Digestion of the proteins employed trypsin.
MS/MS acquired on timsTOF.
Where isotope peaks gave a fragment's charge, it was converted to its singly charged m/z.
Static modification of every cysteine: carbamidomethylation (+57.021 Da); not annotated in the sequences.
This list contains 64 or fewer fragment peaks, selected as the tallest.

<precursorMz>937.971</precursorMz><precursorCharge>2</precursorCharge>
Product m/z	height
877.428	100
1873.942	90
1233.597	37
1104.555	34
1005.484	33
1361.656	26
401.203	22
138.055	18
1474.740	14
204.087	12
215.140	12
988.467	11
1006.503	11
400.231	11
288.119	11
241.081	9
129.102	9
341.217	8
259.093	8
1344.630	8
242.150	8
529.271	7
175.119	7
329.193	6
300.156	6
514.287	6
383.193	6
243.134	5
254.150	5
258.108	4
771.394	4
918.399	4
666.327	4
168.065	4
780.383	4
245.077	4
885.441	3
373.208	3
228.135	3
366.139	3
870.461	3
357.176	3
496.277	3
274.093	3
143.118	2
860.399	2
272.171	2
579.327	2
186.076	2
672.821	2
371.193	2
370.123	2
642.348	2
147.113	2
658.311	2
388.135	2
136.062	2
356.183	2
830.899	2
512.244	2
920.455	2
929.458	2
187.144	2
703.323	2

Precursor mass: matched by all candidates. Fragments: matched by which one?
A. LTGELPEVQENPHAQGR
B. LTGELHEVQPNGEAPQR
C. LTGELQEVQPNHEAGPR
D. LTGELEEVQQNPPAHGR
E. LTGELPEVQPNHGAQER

Candidate C.

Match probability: 99%
Peak identities: 175.119: y1, 187.144: a2, 215.140: b2, 228.135: internal VQ, 242.150: internal LQ, 243.134: internal EL, 254.150: b3-H2O, 258.108: internal QE, 272.171: y2, 288.119: internal TGE, 300.156: internal GEL, 329.193: y3, 357.176: internal QEV, 371.193: internal ELQ, 373.208: a4, 383.193: b4-H2O, 400.231: y4, 401.203: b4, 496.277: b5-H2O, 512.244: y5-NH3, 514.287: b5, 529.271: y5, 642.348: b6, 666.327: y6, 672.821: y12-NH3++, 771.394: b7, 780.383: y7, 830.899: y15++, 860.399: y8-NH3, 870.461: b8, 877.428: y8, 929.458: precursor-NH3++, 988.467: y9-NH3, 1005.484: y9, 1104.555: y10, 1233.597: y11, 1344.630: y12-NH3, 1361.656: y12, 1474.740: y13